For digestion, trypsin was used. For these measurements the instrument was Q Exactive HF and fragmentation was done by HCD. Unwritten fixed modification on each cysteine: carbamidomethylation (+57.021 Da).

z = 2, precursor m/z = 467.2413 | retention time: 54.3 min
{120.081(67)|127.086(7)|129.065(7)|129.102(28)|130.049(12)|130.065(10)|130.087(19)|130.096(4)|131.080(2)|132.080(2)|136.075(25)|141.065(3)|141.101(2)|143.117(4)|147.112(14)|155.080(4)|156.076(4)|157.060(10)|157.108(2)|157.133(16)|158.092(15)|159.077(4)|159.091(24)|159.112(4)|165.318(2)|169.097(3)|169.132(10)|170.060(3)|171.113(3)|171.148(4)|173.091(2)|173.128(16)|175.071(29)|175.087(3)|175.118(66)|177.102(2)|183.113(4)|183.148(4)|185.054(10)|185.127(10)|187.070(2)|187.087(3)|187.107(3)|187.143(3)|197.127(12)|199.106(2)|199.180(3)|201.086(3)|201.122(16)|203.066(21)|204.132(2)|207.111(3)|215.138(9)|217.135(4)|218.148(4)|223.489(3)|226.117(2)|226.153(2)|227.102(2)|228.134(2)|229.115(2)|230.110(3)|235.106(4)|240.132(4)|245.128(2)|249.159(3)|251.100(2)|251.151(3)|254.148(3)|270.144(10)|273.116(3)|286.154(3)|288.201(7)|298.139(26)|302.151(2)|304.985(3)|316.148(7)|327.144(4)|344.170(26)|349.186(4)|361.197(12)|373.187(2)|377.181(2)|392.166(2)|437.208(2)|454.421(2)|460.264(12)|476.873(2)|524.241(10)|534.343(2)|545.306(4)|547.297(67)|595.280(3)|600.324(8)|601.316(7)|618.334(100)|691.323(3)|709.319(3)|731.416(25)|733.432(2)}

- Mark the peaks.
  {"175.118": "y1", "361.197": "y2", "460.264": "y3", "547.297": "y4", "618.334": "y5", "731.416": "y6", "203.066": "b2", "316.148": "b3", "157.108": "y1-H2O", "158.092": "y1-NH3", "344.170": "y2-NH3", "600.324": "y5-H2O", "185.054": "b2-H2O", "298.139": "b3-H2O", "175.071": "a2", "131.080": "internal AS-CO", "141.065": "internal AS-H2O", "157.133": "internal LA-CO", "159.077": "internal AS", "159.112": "internal SV-CO", "169.097": "internal SV-H2O", "173.128": "internal SL-CO", "183.113": "internal SL-H2O", "185.127": "internal LA", "187.107": "internal SV", "201.122": "internal SL", "286.154": "internal VW", "373.187": "internal SVW", "159.091": "imm(W)"}

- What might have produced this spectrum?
  - DSLASVWR (near certain)

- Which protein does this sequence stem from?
  Testis-expressed protein 101 (Tex101, Q9JMI7), residues 118 to 125.

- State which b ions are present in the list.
  b2 and b3.

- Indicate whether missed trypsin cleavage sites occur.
  Count: 0.

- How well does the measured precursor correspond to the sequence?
  Using the theoretical m/z of 467.2431, one obtains an error of -3.8 ppm.